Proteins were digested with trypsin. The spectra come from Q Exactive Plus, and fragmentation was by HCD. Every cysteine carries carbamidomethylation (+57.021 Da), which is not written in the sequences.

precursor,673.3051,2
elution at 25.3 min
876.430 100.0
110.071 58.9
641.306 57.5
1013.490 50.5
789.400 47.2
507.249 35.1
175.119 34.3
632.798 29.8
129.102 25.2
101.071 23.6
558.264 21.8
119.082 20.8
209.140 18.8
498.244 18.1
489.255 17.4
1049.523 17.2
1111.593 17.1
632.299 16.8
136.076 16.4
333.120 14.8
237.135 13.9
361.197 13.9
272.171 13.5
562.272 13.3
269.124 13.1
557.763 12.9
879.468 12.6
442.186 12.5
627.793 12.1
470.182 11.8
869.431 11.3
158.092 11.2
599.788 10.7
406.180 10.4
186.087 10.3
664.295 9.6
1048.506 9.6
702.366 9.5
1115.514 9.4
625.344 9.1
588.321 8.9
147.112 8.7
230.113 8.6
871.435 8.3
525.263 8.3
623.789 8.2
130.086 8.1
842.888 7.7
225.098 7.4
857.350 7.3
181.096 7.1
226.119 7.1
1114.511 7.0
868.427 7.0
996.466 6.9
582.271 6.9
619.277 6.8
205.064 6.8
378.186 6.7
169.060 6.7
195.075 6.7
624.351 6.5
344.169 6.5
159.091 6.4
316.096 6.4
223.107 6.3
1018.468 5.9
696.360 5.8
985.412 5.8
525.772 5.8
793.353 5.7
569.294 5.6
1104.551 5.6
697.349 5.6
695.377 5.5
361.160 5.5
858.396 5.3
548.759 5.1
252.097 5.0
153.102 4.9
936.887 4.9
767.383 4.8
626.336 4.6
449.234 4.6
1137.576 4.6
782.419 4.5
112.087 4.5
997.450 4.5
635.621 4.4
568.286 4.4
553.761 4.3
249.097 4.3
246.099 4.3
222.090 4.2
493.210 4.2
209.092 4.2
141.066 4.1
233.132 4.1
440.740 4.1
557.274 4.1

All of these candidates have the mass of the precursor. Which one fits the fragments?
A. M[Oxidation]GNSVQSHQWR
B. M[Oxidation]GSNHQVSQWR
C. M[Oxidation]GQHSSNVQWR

Final answer: C, M[Oxidation]GQHSSNVQWR. The number of matched b and y ions is 8 for A, 8 for B and 16 for C.

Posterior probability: 0.99
What each peak is: 101.071 is Imm-Q; 110.071 is Imm-H; 112.087 is Imm-R-NH3; 141.066 is b2-CH4SO; 158.092 is y1-NH3; 159.091 is Imm-W; 175.119 is y1; 186.087 is internal GQ; 205.064 is b2; 225.098 is internal HS; 269.124 is b3-CH4SO; 316.096 is b3-NH3; 333.120 is b3; 344.169 is y2-NH3; 361.197 is y2; 406.180 is b4-CH4SO; 442.186 is a4; 470.182 is b4; 489.255 is y3; 493.210 is b9++; 498.244 is y8-H2O++; 507.249 is y8++; 562.272 is y9-H2O++; 588.321 is y4; 599.788 is y10++; 641.306 is prec-CH4SO++; 664.295 is prec-H2O++; 702.366 is y5; 789.400 is y6; 793.353 is b8-CH4SO; 857.350 is b8; 876.430 is y7; 985.412 is b9; 996.466 is y8-NH3; 1013.490 is y8